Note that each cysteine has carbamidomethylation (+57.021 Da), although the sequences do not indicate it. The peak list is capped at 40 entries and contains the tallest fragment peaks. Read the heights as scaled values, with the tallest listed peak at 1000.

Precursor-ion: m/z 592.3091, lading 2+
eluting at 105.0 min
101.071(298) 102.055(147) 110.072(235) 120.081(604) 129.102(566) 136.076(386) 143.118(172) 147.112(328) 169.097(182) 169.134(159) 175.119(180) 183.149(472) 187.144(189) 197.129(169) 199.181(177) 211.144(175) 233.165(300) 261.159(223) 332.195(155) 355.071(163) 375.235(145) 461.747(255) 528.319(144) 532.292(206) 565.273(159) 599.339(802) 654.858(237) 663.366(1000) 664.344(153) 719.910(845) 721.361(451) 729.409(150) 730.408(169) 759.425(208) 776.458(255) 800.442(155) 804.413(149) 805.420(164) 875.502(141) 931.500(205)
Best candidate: [Gln->pyro-Glu]-QDVVNILM[Oxidation]PR
Reliability: 90%
Modified residues: cyclisation to pyroglutamate on the N-terminus and oxidation on M8; Precursor mass error: -2.6 ppm; Share of listed intensity explained: 8%; Cleavages seen: 3 of 9; Protein match: S-adenosylmethionine synthase (metK, A0A3E4L376); Protein positions: 218-227; Measured neutral mass: 1182.604 Da; Residues whose order the peaks leave open: Q1-V4, N5-I6, L7-P9
Peak assignments:
101.071	immonium Q
759.425	y(6)
532.292	y(4)
175.119	y(1)
Probably mixed in: LGHADAVGPILQGIARPVNDLSR (4+), giving y(3) 375.235, b(6) 565.273, b(7) 664.344, b(8) 721.361, b(10) 931.500

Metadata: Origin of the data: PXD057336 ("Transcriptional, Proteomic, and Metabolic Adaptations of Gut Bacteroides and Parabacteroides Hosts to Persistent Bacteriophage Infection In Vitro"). The peptides come from proteins digested with trypsin. The instrument was Orbitrap Exploris 480, and the fragmentation method was HCD.